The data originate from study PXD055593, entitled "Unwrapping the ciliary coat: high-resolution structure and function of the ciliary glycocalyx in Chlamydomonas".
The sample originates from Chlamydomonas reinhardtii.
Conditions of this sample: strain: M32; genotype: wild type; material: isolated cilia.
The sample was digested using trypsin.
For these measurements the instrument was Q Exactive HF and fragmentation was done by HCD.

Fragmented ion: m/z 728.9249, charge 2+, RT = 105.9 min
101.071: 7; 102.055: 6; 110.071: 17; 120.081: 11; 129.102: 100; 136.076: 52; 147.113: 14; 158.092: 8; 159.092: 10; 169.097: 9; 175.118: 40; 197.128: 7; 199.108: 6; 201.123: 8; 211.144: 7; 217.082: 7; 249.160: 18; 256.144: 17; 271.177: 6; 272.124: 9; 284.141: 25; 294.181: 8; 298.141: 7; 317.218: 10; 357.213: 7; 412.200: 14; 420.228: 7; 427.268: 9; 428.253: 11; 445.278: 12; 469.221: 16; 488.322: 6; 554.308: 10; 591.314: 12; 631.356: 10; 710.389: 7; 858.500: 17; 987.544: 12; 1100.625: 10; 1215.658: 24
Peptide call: LKDLELQESLIR
Probability correct: 95%
Could also be: nothing close
Intensity explained: 24%; Bonds covered: 6 of 11; Protein match: Cilia- and flagella-associated protein 73 (FAP73, M1V4Y8); Taxon: Chlamydomonas reinhardtii; Residues whose order the peaks leave open: L1-K2, L6-E8, S9-I11
Interpreted peaks:
101.071: 7 immonium Q; 102.055: 6 immonium E; 110.071: 17 unknown; 120.081: 11 unknown; 129.102: 100 unknown; 136.076: 52 unknown; 147.113: 14 unknown; 158.092: 8 y1-NH3+; 159.092: 10 unknown; 169.097: 9 unknown; 175.118: 40 y1+; 197.128: 7 unknown; 199.108: 6 unknown; 201.123: 8 unknown; 211.144: 7 unknown; 217.082: 7 unknown; 249.160: 18 unknown; 256.144: 17 unknown; 271.177: 6 y2-NH3+; 272.124: 9 unknown; 284.141: 25 unknown; 294.181: 8 unknown; 298.141: 7 unknown; 317.218: 10 unknown; 357.213: 7 b3+; 412.200: 14 unknown; 420.228: 7 unknown; 427.268: 9 unknown; 428.253: 11 unknown; 445.278: 12 unknown; 469.221: 16 unknown; 488.322: 6 y4+; 554.308: 10 unknown; 591.314: 12 unknown; 631.356: 10 unknown; 710.389: 7 unknown; 858.500: 17 y7+; 987.544: 12 y8+; 1100.625: 10 y9+; 1215.658: 24 y10+